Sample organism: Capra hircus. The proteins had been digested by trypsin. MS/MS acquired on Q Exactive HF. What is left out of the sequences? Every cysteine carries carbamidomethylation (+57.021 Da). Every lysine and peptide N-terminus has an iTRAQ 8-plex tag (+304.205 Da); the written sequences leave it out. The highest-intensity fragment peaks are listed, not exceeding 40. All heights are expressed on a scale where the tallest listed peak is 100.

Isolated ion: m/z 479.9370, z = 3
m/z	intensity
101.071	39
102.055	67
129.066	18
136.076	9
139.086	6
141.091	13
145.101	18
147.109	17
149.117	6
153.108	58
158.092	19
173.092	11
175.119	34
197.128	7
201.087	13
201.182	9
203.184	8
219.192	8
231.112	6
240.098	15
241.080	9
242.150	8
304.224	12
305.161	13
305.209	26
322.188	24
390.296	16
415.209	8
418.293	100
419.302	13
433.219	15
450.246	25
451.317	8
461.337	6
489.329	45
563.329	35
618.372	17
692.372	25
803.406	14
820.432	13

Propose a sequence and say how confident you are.
LAEQELQFR, probability 0.99

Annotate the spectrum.
101.071 [Imm-Q] | 102.055 [Imm-E] | 158.092 [y1-NH3] | 173.092 [internal AE-CO] | 175.119 [y1] | 201.087 [internal AE] | 242.150 [internal LQ] | 305.161 [y2-NH3] | 322.188 [y2] | 390.296 [a1] | 418.293 [b1] | 433.219 [y3-NH3] | 450.246 [y3] | 461.337 [a2] | 489.329 [b2] | 563.329 [y4] | 618.372 [b3] | 692.372 [y5] | 803.406 [y6-NH3] | 820.432 [y6]

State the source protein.
MICOS complex subunit MIC60 (IMMT, A0A452G707), residues 565 to 573.

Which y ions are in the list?
y1, y2, y3, y4, y5 and y6.

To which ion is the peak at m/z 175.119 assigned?
The m/z 175.119 peak is y1, meaning the last residue (R), charge 1+.